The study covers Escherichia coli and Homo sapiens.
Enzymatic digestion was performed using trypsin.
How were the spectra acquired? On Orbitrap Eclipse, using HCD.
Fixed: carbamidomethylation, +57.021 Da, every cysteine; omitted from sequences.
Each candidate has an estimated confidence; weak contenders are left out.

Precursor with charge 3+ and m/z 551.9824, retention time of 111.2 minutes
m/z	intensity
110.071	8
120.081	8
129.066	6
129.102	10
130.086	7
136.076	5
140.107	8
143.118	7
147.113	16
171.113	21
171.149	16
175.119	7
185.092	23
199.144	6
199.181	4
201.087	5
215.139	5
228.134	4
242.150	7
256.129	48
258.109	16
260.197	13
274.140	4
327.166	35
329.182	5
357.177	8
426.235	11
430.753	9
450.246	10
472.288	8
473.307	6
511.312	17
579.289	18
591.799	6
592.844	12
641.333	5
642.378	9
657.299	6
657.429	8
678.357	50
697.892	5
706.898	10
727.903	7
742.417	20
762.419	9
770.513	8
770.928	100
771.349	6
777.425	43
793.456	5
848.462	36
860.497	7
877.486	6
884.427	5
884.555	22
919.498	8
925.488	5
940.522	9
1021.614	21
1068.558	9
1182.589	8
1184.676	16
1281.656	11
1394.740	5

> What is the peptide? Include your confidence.
IGAEVYHNLK[Propionyl]NVIK
Certainty: fairly confident, 90%

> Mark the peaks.
- y1+, 147.113
- y2+, 260.197
- y4+, 473.307
- y5+, 657.429
- y6+, 770.513
- y7+, 884.555
- y8+, 1021.614
- y8++, 511.312
- y9+, 1184.676
- y9++, 592.844
- y10++, 642.378
- y11++, 706.898
- y12++, 742.417
- y13++, 770.928
- b2+, 171.113
- b3+, 242.150
- b8+, 884.427
- b12+, 1394.740
- y1-H2O+, 129.102
- y1-NH3+, 130.086
- y11-H2O++, 697.892
- y13-NH3++, 762.419
- a2+, 143.118
- int GA, 129.066
- int AE, 201.087
- int NL, 228.134
- int GAE, 258.109
- int GAEV, 357.177
- H immonium, 110.071
- Y immonium, 136.076

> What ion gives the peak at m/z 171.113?
The identity of the m/z 171.113 peak is b2+: the first 2 residues (IG), charge 1+.

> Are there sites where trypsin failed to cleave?
None present.

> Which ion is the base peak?
The ion at m/z 770.928 is y13++, corresponding to the last 13 residues (GAEVYHNLKNVIK), charge 2+.